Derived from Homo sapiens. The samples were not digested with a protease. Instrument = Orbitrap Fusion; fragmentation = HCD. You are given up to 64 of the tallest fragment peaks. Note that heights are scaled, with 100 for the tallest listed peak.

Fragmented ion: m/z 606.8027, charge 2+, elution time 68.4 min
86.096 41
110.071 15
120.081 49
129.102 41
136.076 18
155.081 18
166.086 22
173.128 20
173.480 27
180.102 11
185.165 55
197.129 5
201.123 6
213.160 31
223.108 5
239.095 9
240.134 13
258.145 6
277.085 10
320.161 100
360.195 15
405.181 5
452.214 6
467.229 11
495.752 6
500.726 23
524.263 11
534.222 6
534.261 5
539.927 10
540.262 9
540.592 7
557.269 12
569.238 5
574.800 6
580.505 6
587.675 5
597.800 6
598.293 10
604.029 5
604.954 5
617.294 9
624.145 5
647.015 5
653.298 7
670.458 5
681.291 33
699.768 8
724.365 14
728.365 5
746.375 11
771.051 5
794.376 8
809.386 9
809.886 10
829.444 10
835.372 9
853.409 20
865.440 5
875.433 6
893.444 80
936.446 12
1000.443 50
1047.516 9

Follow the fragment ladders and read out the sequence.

With m/z 606.8027 and charge 2+, the precursor has a neutral mass of 1211.591 Da.

y series read C-terminus first; origin at water plus a proton (19.018):
y1 166.086: +147.068 = F
y2 223.108: +57.022 = G
y3 320.161: +97.053 = P
y4 467.229: +147.068 = F
y6 724.365: +257.136 = possibly A + W, or E + K, or R + T
y7 853.409: +129.044 = E
y8 1000.443: +147.034 = M(+15.99)
Remaining mass between the last y ion and MH+: 212.16 = possibly L/I + V

b ions read from the N-terminal end; the starting point is a proton (1.007):
b2 213.160: +212.153 = possibly L/I + V
b3 360.195: +147.035 = M(+15.99)
b ion 746.375: +386.180 = an open gap
b ion 893.444: +147.069 = F
b ion 1047.516: +154.072 = possibly G + P
Step from the final b ion to the whole peptide (MH+ - H2O): 147.07 = F

What the steps support is [gap 212.153]M(+15.99)E[gap 257.136]FPGF; they leave the rest open.

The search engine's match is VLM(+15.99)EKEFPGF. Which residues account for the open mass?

The gap of 212.153 is VL, calculated 212.152.
The gap of 257.136 is KE, calculated 257.138.
Calculated mass 1211.590 Da; observed 1211.591 Da.

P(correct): 99%
Ion assignments:
166.086	y1
223.108	y2
320.161	y3
467.229	y4
724.365	y6
853.409	y7
1000.443	y8
500.726	y8++
557.269	y9++
213.160	b2
360.195	b3
746.375	b6
893.444	b7
495.752	b8++
1047.516	b9
524.263	b9++
936.446	y8-CH4SO
728.365	b6-H2O
829.444	b7-CH4SO
875.433	b7-H2O
185.165	a2
574.800	precursor-CH4SO++
597.800	precursor-H2O++
598.293	precursor-NH3++
155.081	PG internal
240.134	EK-H2O internal
258.145	EK internal
277.085	M(+15.99)E internal
405.181	M(+15.99)EK internal
534.222	M(+15.99)EKE internal
86.096	imm(L/I)
120.081	imm(F)